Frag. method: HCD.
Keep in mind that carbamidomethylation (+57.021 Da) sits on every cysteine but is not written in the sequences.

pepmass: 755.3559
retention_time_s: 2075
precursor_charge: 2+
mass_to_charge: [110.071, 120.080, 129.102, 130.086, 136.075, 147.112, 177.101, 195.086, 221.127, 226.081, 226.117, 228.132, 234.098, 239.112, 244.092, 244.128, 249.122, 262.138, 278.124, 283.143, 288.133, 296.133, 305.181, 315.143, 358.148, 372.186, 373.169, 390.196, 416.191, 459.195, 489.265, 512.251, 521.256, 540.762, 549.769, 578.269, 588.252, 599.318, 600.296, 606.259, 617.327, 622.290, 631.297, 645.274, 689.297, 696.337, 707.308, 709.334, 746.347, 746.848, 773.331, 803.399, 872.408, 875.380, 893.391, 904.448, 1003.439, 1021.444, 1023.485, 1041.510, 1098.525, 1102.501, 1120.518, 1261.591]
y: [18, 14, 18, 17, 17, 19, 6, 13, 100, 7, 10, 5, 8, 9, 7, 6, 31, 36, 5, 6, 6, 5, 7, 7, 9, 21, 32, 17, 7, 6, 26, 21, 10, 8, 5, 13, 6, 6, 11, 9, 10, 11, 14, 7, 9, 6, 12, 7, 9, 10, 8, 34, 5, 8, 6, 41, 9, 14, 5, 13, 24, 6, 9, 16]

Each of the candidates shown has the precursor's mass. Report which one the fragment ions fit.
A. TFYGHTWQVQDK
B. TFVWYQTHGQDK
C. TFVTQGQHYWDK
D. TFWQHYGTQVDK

The answer is TFYGHTWQVQDK, option A.

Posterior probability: 99%
Peaks accounted for: y1 (147.11), y2 (262.14), y3 (390.20), y4 (489.27), y5 (617.33), y6 (803.40), y7 (904.45), y8 (1041.51), y8++ (521.26), y9 (1098.53), y9++ (549.77), y10 (1261.59), y10++ (631.30), b2 (249.12), b5 (606.26), b6 (707.31), b7 (893.39), b8 (1021.44), b9 (1120.52), y1-H2O (129.10), y1-NH3 (130.09), y2-H2O (244.13), y3-H2O (372.19), y3-NH3 (373.17), y5-H2O (599.32), y5-NH3 (600.30), y8-H2O (1023.49), y8-H2O++ (512.25), y9-H2O++ (540.76), y10-H2O++ (622.29), b5-H2O (588.25), b6-H2O (689.30), b7-H2O (875.38), b8-H2O (1003.44), b9-H2O (1102.50), a2 (221.13), a5 (578.27), precursor-H2O++ (746.35), precursor-NH3++ (746.85), int(GH) (195.09), int(QV) (228.13), int(HT) (239.11), int(QD) (244.09), int(GHT-H2O) (278.12), int(TW) (288.13), int(GHT) (296.13), int(WQ) (315.14), int(YGH) (358.15), int(TWQ) (416.19), int(YGHT) (459.20), immonium H (110.07), immonium F (120.08), immonium Y (136.08)